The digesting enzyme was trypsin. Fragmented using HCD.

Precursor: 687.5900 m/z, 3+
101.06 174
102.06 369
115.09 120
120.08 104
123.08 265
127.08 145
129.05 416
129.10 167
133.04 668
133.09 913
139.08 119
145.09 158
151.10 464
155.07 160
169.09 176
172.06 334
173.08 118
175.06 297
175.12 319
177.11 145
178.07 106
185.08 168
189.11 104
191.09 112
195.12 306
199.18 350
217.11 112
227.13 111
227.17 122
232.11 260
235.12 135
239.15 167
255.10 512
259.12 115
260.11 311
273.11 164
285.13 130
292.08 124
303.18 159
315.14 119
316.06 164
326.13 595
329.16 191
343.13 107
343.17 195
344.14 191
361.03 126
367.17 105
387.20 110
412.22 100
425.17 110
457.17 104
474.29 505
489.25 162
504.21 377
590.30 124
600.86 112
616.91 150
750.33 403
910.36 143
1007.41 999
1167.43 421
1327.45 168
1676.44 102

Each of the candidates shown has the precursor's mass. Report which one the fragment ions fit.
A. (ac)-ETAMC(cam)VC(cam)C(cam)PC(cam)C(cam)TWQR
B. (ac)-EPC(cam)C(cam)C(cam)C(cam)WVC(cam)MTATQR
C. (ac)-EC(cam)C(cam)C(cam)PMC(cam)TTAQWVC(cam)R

Option A. Matches among the b and y ions: 13 for A, 3 for B and 2 for C.

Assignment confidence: almost certain
Matched peaks:
1007.41,y7
133.04,Imm-C(cam)
326.13,b3-H2O
255.10,b2-H2O
1167.43,y8
750.33,y5
504.21,y7++
102.06,Imm-E
172.06,b1
175.12,y1
344.14,b3
1327.45,y9
273.11,b2
489.25,y3
303.18,y2
910.36,y6
590.30,y4
457.17,b4-H2O